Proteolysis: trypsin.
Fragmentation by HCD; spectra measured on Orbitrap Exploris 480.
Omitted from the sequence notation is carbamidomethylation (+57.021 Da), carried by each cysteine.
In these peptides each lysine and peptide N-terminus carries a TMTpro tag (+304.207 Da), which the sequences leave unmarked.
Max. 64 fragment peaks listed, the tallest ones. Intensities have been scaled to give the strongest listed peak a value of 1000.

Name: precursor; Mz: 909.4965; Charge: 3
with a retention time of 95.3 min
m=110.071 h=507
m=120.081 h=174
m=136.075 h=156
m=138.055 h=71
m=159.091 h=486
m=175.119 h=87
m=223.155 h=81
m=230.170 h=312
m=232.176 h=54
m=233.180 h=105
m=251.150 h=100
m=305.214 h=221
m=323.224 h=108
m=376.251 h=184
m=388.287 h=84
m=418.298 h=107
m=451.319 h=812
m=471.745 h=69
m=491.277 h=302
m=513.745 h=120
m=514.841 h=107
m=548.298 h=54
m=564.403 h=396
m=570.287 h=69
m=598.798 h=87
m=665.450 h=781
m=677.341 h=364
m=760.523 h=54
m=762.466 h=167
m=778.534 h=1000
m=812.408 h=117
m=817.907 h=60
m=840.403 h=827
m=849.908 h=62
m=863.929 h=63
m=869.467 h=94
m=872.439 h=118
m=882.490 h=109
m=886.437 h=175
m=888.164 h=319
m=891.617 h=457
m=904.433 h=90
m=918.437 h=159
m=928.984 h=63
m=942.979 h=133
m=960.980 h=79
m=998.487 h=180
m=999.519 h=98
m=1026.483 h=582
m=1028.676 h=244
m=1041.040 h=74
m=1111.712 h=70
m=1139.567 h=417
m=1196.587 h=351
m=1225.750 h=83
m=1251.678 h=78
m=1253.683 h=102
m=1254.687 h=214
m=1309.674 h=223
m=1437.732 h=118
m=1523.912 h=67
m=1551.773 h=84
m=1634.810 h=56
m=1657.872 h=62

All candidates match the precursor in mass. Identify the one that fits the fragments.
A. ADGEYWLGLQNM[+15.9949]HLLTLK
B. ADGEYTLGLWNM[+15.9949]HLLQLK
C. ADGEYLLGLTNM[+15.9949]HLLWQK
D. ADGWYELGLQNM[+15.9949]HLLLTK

A; ADGEYWLGLQNM[+15.9949]HLLTLK. Matched b and y ion counts: 19 for A, 7 for B, 6 for C and 16 for D.

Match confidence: 99%
Marked peaks: y1 451.32, y2 564.40, y3 665.45, y4 778.53, y5 891.62, y6 1028.68, y6^2 514.84, b1 376.25, b2 491.28, b3 548.30, b4 677.34, b5 840.40, b6 1026.48, b7 1139.57, b8 1196.59, b9 1309.67, b10 1437.73, b11 1551.77, b13^2 918.44, y4-18 760.52, y7-64 1111.71, y8-64 1225.75, y11-64 1523.91, b12-64 1634.81, a5 812.41, a6 998.49, p-64^3 888.16, int. HL-28 223.16, int. HL 251.15, H immonium 110.07, Y immonium 136.08, W immonium 159.09, intact tag 305.21